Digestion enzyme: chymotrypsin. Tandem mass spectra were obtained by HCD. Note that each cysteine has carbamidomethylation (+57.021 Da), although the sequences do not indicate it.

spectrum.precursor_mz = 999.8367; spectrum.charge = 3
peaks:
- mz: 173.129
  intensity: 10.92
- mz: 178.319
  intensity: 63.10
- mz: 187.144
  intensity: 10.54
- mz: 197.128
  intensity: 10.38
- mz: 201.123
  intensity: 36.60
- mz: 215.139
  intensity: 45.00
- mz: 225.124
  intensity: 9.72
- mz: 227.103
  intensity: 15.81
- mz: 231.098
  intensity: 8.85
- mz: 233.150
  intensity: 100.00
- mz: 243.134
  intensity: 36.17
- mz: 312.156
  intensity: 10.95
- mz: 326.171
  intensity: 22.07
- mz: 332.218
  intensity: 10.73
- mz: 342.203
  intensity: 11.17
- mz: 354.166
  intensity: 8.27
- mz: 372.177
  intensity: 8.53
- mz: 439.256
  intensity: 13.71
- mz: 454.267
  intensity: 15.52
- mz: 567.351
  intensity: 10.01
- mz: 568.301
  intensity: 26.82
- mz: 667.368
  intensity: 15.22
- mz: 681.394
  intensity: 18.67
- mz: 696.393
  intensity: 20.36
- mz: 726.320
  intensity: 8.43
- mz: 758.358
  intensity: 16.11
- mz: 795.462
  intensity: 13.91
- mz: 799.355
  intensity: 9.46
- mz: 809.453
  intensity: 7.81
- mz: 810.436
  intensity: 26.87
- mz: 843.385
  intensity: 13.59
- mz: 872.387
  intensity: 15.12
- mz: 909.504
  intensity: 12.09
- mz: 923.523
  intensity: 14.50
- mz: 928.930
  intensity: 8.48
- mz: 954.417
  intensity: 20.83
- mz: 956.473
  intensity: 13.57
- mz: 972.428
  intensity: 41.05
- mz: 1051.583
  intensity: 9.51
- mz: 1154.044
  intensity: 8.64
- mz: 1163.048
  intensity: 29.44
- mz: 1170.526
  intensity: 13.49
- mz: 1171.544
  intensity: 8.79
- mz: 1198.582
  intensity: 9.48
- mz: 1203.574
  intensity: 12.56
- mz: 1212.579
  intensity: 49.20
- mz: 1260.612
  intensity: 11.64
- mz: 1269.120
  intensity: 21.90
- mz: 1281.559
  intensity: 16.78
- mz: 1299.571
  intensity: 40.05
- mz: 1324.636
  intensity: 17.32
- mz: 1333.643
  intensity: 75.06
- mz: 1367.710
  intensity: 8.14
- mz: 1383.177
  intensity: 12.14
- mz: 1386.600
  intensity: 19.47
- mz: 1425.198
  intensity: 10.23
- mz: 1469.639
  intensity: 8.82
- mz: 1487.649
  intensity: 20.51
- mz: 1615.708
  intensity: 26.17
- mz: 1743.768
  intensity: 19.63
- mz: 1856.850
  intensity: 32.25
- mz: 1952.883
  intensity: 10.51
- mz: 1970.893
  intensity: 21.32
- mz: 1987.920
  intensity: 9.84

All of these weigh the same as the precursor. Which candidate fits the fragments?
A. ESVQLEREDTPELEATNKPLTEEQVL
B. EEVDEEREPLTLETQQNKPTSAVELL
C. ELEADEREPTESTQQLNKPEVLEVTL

C (ELEADEREPTESTQQLNKPEVLEVTL).

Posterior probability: 99%
Annotated peaks:
  173.13 int(VT-CO)
  201.12 int(VT)
  215.14 a2
  225.12 b2-H2O
  227.10 int(EP)
  231.10 int(TE)
  233.15 y2
  243.13 b2
  326.17 int(PEV)
  332.22 y3
  342.20 int(EVL)
  354.17 b3-H2O
  372.18 b3
  439.26 int(PEVL)
  454.27 int(KPEV)
  568.30 int(PEVLE)
  667.37 int(PEVLEV)
  799.36 b14-H2O^2
  843.39 b7
  872.39 b15^2
  928.93 b16^2
  954.42 b8-H2O
  972.43 b8
  1154.04 b20-H2O^2
  1163.05 b20^2
  1170.53 b10
  1203.57 b21-H2O^2
  1212.58 b21^2
  1260.61 b22-NH3^2
  1269.12 b22^2
  1281.56 b11-H2O
  1299.57 b11
  1324.64 b23-H2O^2
  1333.64 b23^2
  1383.18 b24^2
  1386.60 b12
  1425.20 b25-NH3^2
  1469.64 b13-H2O
  1487.65 b13
  1615.71 b14
  1743.77 b15
  1856.85 b16
  1952.88 b17-H2O
  1970.89 b17